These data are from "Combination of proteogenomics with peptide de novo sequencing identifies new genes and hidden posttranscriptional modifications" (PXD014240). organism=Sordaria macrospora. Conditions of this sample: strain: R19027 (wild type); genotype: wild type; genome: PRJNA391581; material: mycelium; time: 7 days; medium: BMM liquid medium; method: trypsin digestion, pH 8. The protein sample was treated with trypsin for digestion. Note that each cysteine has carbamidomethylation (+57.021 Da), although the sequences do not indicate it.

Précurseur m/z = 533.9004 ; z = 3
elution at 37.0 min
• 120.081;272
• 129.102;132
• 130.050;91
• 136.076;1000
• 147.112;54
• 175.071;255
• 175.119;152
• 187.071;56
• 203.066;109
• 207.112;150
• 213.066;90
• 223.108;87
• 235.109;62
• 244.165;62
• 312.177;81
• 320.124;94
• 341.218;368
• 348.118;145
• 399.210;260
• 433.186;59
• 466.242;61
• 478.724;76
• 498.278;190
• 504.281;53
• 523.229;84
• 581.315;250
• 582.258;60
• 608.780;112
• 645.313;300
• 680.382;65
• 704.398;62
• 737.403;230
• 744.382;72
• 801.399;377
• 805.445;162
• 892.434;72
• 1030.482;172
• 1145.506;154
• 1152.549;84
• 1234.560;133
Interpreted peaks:
175.119 → y1 +R
312.177 → y2 +H
399.210 → y3 +S
498.278 → y4 +V
645.313 → y5 +M[Oxidation]
744.382 → y6 +V
801.399 → y7 +G
1234.560 → y11
203.066 → b2 +DS
581.315 → y5-CH4SO
680.382 → y6-CH4SO
737.403 → y7-CH4SO
1030.482 → y9-H2O
1145.506 → y10-H2O
608.780 → y11-H2O++
348.118 → b3-H2O
175.071 → a2
187.071 → internal AD
207.112 → internal YA-CO
235.109 → internal YA
136.076 → imm(Y)
Rank 1: DSYADGW[Trp->Kynurenin]GVM[Oxidation]VSHR
Estimated confidence: 0.85
Alternatives: something else (0.15)
PTMs: oxidation to kynurenine on W7 and oxidation on M10; Formula: C67H98N20O24S; Theoretical neutral mass: 1598.6784 Da; Precursor error: +0.6 ppm; Bond coverage: 9 of 13; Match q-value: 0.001; From protein: Enolase (SMACR_00379, A0A8S8ZQ61); Location: 363-376; Organism: Sordaria macrospora; Measured neutral mass: 1598.679 Da; Order not shown by the fragments: D1-S2, A4-W7